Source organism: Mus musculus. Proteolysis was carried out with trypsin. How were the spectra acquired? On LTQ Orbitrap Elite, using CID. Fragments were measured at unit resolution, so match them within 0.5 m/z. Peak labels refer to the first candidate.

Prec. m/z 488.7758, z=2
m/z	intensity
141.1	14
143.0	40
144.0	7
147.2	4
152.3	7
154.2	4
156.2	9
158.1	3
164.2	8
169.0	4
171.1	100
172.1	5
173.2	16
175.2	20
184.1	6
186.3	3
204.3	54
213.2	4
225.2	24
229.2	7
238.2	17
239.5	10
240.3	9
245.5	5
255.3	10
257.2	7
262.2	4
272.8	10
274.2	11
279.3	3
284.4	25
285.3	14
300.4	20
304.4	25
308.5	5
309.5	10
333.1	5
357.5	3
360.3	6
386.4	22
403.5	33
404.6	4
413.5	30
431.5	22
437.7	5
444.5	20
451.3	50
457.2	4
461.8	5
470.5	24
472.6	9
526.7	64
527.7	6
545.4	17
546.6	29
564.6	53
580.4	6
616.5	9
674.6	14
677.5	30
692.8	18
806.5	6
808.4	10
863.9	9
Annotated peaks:
175.2  y1 +R
304.4  y2 +E
451.3  y3 +F
564.6  y4 +L
677.5  y5 +I
806.5  y6 +E
171.1  b2 +VA
300.4  b3 +E
413.5  b4 +I
526.7  b5 +L
527.7  b5 isotope
Best hit: VAEILFER, very likely, 95%
Mods: none | Calculated mass: 975.5389 Da | Bonds covered: 6 of 7 | From protein: Actin-like 11 (Actl11, Q9D5V1) | Residues: 962-969 | Taxon: Mus musculus